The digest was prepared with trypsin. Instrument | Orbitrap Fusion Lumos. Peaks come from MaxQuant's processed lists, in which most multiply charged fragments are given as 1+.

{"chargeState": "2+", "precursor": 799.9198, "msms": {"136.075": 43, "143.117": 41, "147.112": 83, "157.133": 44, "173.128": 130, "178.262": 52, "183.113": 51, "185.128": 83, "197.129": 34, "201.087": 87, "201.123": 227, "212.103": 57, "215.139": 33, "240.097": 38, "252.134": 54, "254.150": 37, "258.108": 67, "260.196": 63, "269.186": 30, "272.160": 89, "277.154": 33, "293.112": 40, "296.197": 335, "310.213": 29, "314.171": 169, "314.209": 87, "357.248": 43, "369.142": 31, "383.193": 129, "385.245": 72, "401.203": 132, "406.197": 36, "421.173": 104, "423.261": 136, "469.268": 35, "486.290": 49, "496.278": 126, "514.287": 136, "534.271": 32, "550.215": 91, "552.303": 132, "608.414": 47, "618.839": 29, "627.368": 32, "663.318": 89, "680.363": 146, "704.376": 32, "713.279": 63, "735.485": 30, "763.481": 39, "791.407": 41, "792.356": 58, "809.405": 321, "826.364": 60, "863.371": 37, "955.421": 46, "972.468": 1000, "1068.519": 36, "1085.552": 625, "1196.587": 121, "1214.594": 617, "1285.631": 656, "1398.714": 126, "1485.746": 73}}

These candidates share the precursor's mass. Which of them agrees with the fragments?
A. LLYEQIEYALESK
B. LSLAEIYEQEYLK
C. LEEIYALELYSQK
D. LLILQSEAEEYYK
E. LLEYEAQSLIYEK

Answer: B (LSLAEIYEQEYLK). For the b and y ions, the match counts are 2 for A, 17 for B, 2 for C, 2 for D and 3 for E.

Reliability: 99%
Assignments: 972.468 y7 | 1285.631 y10 | 1085.552 y8 | 1214.594 y9 | 296.197 b3-H2O | 809.405 y6 | 201.123 b2 | 314.171 int. LAE | 680.363 y5 | 514.287 b5 | 423.261 y3 | 552.303 y4 | 401.203 int. SLAE | 173.128 a2 | 496.278 b5-H2O | 1398.714 y11 | 1196.587 y9-H2O | 421.173 int. YEQ | 550.215 int. YEQE | 272.160 int. SLA | 201.087 int. AE | 314.209 b3 | 185.128 int. LA | 147.112 y1 | 1485.746 y12 | 385.245 b4 | 258.108 int. EQ | 260.196 y2 | 183.113 b2-H2O | 486.290 a5 | 157.133 int. LA-CO | 136.075 imm Y | 357.248 a4 | 791.407 p-NH3++ | 293.112 int. YE | 240.097 int. EQ-H2O | 254.150 int. SLA-H2O | 406.197 int. EIY | 1068.519 y8-NH3 | 277.154 int. IY | 534.271 y8-H2O++ | 627.368 b6